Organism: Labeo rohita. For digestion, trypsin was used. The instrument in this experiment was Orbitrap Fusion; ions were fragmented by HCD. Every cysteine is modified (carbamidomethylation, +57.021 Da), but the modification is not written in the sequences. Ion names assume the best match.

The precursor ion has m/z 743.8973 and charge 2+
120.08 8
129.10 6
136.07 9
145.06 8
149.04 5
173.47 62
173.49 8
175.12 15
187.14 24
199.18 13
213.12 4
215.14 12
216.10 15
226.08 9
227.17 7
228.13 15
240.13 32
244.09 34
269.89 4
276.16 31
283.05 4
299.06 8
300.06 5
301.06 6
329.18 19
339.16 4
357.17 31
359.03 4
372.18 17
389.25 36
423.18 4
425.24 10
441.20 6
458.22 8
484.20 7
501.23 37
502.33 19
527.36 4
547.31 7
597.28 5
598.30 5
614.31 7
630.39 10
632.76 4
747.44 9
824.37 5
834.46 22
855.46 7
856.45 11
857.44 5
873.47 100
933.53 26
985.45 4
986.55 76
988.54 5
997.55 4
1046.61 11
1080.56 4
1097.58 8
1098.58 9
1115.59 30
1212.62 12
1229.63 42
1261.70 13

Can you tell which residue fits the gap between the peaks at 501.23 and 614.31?
A gap of 113.08 fits leucine or isoleucine (L/I), residue mass 113.08.

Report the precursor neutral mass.
Multiplying (m/z − 1.00728) by 2 gives a neutral mass of 1485.780 Da.

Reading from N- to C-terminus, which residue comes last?
R, that is, arginine.

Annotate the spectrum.
- y1, 175.12
- y2, 276.16
- y3, 389.25
- y4, 502.33
- y5, 630.39
- y7, 873.47
- y8, 986.55
- y9, 1115.59
- y10, 1229.63
- b1, 145.06
- b3, 372.18
- b4, 501.23
- b5, 614.31
- b8, 985.45
- y7-H2O, 855.46
- y7-NH3, 856.45
- y9-H2O, 1097.58
- y9-NH3, 1098.58
- y10-NH3, 1212.62
- b2-H2O, 240.13
- b4-NH3, 484.20
- b5-NH3, 597.28
- int. LT-CO, 187.14
- int. IL-CO, 199.18
- int. LT, 215.14
- int. NE-CO, 216.10
- int. NE-H2O, 226.08
- int. IL, 227.17
- int. IN, 228.13
- int. NE, 244.09
- int. INE-H2O, 339.16
- int. INE, 357.17

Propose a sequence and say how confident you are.
[Carbamyl]-TINEIENQILTR (prob. 0.90)

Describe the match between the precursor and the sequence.
Theoretical m/z = 743.8966, thus error = +0.9 ppm.

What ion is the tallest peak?
Ion: y7. m/z: 873.47. Corresponds to the last 7 residues (ENQILTR), charge 1+.

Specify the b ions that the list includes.
b1, b3, b4, b5 and b8.